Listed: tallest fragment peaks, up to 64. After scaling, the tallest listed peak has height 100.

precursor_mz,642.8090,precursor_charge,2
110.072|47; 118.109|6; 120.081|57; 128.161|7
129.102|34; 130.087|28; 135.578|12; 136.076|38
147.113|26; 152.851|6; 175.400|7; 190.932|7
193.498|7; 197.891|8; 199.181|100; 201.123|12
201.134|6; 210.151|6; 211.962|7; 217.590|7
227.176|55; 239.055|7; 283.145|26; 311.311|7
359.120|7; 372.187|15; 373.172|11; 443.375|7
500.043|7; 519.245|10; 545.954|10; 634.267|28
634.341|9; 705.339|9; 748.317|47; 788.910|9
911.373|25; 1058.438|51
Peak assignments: 120.08 imm F, 129.10 y1-H2O, 130.09 y1-NH3, 136.08 imm Y, 147.11 y1, 199.18 a2, 227.18 b2, 359.12 int(NDE), 372.19 y3-H2O, 373.17 y3-NH3, 519.25 y4, 634.27 y5, 748.32 y6, 911.37 y7, 1058.44 y8
Candidates, best first:
1) ILFYNDEQDK | 99%
Molecular formula: C58H85N13O20; Theoretical neutral mass: 1283.6034 Da; Intensity explained: 69%; Bonds covered: 6 of 9; Protein: Rho-associated protein kinase 1 (Rock1, P70335); Position in protein: 1150-1159; Observed mass: 1283.603 Da

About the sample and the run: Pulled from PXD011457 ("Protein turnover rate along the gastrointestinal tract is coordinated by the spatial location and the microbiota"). This sample is of Mus musculus origin. The sample: fraction: SAX fraction pH 3. Proteins were subjected to digestion with trypsin. Acquired with HCD fragmentation.